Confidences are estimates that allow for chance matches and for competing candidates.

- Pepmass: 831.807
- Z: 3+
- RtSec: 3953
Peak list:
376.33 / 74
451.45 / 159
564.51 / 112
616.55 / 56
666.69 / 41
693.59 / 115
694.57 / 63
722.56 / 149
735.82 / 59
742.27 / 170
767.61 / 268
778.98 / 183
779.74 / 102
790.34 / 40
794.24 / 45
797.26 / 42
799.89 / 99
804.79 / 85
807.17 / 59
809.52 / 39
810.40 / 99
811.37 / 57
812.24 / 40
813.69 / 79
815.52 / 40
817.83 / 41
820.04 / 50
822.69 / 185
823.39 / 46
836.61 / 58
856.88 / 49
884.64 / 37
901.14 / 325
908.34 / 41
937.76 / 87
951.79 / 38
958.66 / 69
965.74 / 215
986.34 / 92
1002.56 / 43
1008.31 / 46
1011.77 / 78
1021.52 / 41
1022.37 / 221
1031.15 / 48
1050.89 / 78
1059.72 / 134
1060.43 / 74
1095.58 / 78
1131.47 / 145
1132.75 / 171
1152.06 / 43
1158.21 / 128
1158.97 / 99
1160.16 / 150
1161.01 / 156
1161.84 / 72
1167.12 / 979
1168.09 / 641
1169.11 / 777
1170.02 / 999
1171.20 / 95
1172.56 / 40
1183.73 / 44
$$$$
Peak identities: 451.45 -> y1 | 564.51 -> y2 | 693.59 -> y3 | 822.69 -> y4 | 937.76 -> y5 | 742.27 -> y7(2+) | 986.34 -> y12(2+) | 1059.72 -> y13(2+) | 376.33 -> b1 | 1011.77 -> b7 | 722.56 -> b8(2+) | 778.98 -> b9(2+) | 836.61 -> b10(2+) | 965.74 -> b12(2+) | 1022.37 -> b13(2+)
Best hit: [TMTpro]-AFGNSTEK[TMTpro]LDEELK[TMTpro] (0.99)
Theoretical neutral mass: 2492.3944 Da
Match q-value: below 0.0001
Protein: Ubiquitin carboxyl-terminal hydrolase 16 (USP16, Q9Y5T5)
Position in protein: 326-339
Species: Homo sapiens
Observed mass: 2492.399 Da
Order not fixed by the main ion series: G3-E7

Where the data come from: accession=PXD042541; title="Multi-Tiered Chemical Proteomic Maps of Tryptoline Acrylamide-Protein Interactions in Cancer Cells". Taxon: Homo sapiens. The sample: strain: Ramos; material: cells. Enzyme: trypsin. The fragments were produced by CID. Low-resolution MS/MS; allow 0.5 m/z on fragment masses.